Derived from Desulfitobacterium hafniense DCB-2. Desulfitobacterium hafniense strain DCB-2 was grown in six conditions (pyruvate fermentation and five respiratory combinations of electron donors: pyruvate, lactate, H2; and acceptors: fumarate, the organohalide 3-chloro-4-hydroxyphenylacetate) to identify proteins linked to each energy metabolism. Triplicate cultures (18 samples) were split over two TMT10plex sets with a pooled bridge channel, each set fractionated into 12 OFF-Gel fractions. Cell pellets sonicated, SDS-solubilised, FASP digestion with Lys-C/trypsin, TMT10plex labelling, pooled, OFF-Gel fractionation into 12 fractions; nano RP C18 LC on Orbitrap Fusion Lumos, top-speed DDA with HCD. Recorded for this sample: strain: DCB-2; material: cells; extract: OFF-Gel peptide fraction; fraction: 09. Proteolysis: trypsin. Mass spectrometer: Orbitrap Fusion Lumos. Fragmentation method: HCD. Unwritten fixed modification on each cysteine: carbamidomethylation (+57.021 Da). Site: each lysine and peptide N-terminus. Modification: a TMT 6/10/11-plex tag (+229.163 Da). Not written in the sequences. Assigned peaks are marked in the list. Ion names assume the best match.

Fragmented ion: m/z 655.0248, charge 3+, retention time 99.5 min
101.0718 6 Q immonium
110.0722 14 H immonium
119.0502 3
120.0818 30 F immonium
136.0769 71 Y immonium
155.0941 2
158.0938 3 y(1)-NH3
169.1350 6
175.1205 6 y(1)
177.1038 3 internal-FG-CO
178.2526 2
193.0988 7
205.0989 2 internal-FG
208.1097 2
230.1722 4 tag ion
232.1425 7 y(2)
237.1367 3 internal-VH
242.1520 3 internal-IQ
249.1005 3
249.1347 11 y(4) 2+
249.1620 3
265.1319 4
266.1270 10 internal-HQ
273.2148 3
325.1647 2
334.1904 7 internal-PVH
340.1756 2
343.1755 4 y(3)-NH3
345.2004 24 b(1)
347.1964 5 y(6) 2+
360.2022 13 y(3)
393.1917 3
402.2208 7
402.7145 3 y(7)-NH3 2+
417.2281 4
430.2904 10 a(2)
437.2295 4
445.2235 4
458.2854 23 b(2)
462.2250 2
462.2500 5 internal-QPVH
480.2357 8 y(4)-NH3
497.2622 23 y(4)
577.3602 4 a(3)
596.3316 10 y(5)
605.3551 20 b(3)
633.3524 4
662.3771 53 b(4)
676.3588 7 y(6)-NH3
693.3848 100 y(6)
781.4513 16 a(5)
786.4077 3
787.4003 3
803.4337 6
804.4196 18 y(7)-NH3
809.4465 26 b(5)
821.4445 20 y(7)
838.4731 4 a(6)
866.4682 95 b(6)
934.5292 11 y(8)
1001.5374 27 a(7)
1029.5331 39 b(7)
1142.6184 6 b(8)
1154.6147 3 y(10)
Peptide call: DIFGFGYIQPVHQGR (very strong)
Chemical formula: C89[13C]4H136N23[15N]O23 | Monoisotopic mass: 1962.0315 Da | Matched intensity: 91% | Bonds covered: 14 of 14 | Species: Desulfitobacterium hafniense | Observed mass: 1962.053 Da | Residues whose order the peaks leave open: none